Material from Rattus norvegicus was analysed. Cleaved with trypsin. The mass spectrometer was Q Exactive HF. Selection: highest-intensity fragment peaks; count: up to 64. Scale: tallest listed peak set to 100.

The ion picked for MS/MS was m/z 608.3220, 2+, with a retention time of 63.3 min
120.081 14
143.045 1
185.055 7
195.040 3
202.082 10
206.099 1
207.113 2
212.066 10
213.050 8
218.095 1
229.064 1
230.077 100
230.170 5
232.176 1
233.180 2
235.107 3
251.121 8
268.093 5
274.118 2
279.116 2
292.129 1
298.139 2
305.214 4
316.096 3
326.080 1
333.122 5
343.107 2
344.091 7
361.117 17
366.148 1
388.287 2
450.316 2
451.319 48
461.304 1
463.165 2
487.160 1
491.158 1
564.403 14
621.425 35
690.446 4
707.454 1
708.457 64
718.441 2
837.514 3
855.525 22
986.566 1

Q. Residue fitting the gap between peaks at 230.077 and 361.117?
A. They sit 131.040 apart, and that matches methionine (M) (residue mass 131.040).

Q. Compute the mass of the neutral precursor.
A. Computed: 1214.629 Da. Method: (m/z − 1.00728) × 2.

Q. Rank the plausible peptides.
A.
  DNMFSGLK[TMTpro] | very high

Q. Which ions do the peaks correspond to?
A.
m/z 451.32: y1
m/z 564.40: y2
m/z 621.43: y3
m/z 708.46: y4
m/z 855.53: y5
m/z 986.57: y6
m/z 230.08: b2
m/z 361.12: b3
m/z 690.45: y4-H2O
m/z 837.51: y5-H2O
m/z 212.07: b2-H2O
m/z 213.05: b2-NH3
m/z 343.11: b3-H2O
m/z 344.09: b3-NH3
m/z 491.16: b4-NH3
m/z 202.08: a2
m/z 333.12: a3
m/z 207.11: int(FS-CO)
m/z 235.11: int(FS)
m/z 251.12: int(MF-CO)
m/z 274.12: int(FSG-H2O)
m/z 279.12: int(MF)
m/z 292.13: int(FSG)
m/z 366.15: int(MFS)
m/z 120.08: Imm-F
m/z 305.21: intact tag

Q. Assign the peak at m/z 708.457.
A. You are looking at y4 at m/z 708.457, which corresponds to the last 4 residues (SGLK), charge 1+.

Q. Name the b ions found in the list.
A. b2 and b3.

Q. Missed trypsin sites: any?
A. It has none.

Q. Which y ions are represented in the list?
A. y1, y2, y3, y4, y5 and y6.